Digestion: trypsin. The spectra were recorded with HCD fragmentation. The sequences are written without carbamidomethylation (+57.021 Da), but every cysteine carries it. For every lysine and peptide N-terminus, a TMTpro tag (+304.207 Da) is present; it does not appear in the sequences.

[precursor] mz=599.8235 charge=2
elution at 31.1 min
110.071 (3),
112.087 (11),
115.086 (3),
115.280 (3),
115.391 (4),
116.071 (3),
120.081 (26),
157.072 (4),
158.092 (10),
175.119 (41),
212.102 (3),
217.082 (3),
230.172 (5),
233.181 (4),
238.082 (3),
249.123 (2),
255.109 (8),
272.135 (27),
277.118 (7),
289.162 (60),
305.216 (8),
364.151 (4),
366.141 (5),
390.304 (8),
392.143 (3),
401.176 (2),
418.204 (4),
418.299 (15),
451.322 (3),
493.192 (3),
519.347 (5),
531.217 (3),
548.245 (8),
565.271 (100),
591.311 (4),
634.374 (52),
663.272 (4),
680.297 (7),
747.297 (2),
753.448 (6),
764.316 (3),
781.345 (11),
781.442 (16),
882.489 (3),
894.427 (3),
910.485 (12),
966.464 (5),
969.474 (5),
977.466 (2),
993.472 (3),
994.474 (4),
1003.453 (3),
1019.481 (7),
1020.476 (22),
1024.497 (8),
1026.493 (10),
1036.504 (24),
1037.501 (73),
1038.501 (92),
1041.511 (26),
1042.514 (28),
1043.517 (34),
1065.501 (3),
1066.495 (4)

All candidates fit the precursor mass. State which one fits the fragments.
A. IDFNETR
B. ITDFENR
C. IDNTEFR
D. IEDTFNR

The answer is ITDFENR, option B.

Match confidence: almost certain, 99%
Peak annotations: y1 +R at 175.12; y2 +N at 289.16; y3 +E at 418.20; y4 +F at 565.27; y5 +D at 680.30; y6 +T at 781.35; b1 +I at 418.30; b2 +T at 519.35; b3 +D at 634.37; b4 +F at 781.44; b5 +E at 910.49; y1-NH3 at 158.09; y2-NH3 at 272.14; y3-NH3 at 401.18; y4-NH3 at 548.25; y5-NH3 at 663.27; y6-NH3 at 764.32; a1 at 390.30; a4 at 753.45; a5 at 882.49; prec-NH3++ at 591.31; internal-TD at 217.08; internal-FE-CO at 249.12; internal-FE at 277.12; internal-TDF at 364.15; internal-DFE at 392.14; internal-TDFE at 493.19; imm(R-NH3) at 112.09; imm(F) at 120.08; cleaved tag at 305.22